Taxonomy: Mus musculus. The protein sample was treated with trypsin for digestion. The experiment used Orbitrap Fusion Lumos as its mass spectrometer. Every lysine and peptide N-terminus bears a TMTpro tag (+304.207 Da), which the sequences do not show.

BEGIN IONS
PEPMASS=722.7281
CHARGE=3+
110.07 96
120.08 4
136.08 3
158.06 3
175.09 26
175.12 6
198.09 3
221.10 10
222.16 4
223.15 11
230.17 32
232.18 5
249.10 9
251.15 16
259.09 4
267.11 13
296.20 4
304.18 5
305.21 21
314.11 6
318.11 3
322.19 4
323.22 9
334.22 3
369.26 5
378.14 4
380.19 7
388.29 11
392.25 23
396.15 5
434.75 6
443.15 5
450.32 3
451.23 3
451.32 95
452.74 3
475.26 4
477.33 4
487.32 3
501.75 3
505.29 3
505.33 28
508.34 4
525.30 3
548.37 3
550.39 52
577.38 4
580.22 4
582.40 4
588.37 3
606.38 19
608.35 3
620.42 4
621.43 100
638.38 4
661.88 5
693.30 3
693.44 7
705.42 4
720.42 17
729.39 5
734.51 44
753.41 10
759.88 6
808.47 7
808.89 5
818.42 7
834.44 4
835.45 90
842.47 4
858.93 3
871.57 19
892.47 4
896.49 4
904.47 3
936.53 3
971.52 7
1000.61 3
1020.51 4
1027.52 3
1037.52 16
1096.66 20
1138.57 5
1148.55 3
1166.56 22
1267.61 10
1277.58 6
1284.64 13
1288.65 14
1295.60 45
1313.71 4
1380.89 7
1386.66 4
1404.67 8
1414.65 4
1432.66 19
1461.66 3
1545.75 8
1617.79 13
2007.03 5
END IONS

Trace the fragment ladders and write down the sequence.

Precursor m/z = 722.7281, charge = 3+, neutral mass = 2165.162 Da.

y ladder (C-terminus first), start = water + proton (19.018):
y1 451.32: +432.30 = K(+304.21)
y2 550.39: +99.07 = V
y3 621.43: +71.04 = A
y4 734.51: +113.08 = L/I
y5 871.57: +137.06 = H
y6 1000.61: +129.04 = E
Subtract the last y ion from the whole peptide (MH+): 1165.56 = residues left unassigned

b ions, from the N-terminus, starting at a proton (1.007):
b1 392.25: +391.24 = S with the terminal +304.21
b2 505.33: +113.08 = L/I
b3 606.38: +101.05 = T
b4 720.42: +114.04 = N
b5 835.45: +115.03 = D
b ion 1037.52: +202.07 = a gap that may be A + M, or C + V, or D + S (this step gives no order)
b ion 1166.56: +129.04 = E
b ion 1295.60: +129.04 = E
b ion 1432.66: +137.06 = H
b ion 1545.75: +113.09 = L/I
From: last b ion; to: whole peptide (MH+ - H2O); difference: 602.41 = residues left unassigned

What the steps support is SLTND[gap 202.07]EEHLAVK; they leave the rest open. Each L may be isoleucine.

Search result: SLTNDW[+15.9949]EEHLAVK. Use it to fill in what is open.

W[+15.9949] weighs 202.074, for the gap of 202.07.
Calculated mass 2165.161 Da; observed 2165.162 Da.

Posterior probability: 90%
Identified fragments: 110.07 H immonium | 223.15 int. HL-CO | 249.10 int. EH-H2O | 251.15 int. HL | 259.09 int. EE | 267.11 int. EH | 305.21 intact tag | 318.11 int. DW[+15.9949] | 322.19 int. HLA | 378.14 int. EEH-H2O | 380.19 int. EHL | 392.25 b1 | 396.15 int. EEH | 451.23 int. EHLA | 451.32 y1 | 477.33 a2 | 487.32 b2-H2O | 505.33 b2 | 550.39 y2 | 588.37 b3-H2O | 606.38 b3 | 621.43 y3 | 720.42 b4 | 734.51 y4 | 808.89 b11(2+) | 818.42 b5-NH3 | 835.45 b5 | 871.57 y5 | 1000.61 y6 | 1037.52 b6 | 1138.57 a7 | 1148.55 b7-H2O | 1166.56 b7 | 1267.61 a8 | 1295.60 b8 | 1313.71 y8-H2O | 1404.67 a9 | 1414.65 b9-H2O | 1432.66 b9 | 1545.75 b10